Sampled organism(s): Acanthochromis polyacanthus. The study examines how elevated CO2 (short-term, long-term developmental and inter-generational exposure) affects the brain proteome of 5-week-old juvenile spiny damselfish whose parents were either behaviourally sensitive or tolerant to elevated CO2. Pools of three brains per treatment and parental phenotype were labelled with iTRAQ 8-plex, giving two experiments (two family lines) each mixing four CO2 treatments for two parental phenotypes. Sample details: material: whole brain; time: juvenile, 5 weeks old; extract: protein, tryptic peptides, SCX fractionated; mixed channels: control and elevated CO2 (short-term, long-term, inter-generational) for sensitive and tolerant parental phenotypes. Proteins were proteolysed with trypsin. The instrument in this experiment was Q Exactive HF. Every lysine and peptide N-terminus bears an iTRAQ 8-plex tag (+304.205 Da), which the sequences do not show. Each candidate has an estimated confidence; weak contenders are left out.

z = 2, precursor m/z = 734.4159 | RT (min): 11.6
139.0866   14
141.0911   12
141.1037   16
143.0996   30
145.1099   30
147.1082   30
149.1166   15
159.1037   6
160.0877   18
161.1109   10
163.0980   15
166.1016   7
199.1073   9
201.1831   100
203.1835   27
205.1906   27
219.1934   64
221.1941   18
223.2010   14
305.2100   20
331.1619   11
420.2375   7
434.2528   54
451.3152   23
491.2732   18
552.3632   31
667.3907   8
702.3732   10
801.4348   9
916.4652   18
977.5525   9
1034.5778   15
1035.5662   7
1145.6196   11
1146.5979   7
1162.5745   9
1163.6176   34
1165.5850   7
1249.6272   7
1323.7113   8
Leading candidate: EGPNVDTK (confident, 99%)
Mods: only the fixed ones; Calculated mass: 1466.8190 Da; Mass error: -1.2 ppm; Explained intensity: 27%; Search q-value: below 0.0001; Source protein: Zgc:77056 (A0A3Q1G4E1); Position in protein: 31-38; Precursor neutral mass: 1466.817 Da
Annotated peaks:
m/z 305.2100: cleaved tag
m/z 434.2528: b_1+
m/z 451.3152: y_1+
m/z 491.2732: b_2+
m/z 552.3632: y_2+
m/z 667.3907: y_3+
m/z 702.3732: b_4+
m/z 801.4348: b_5+
m/z 916.4652: b_6+
m/z 977.5525: y_6+
m/z 1034.5778: y_7+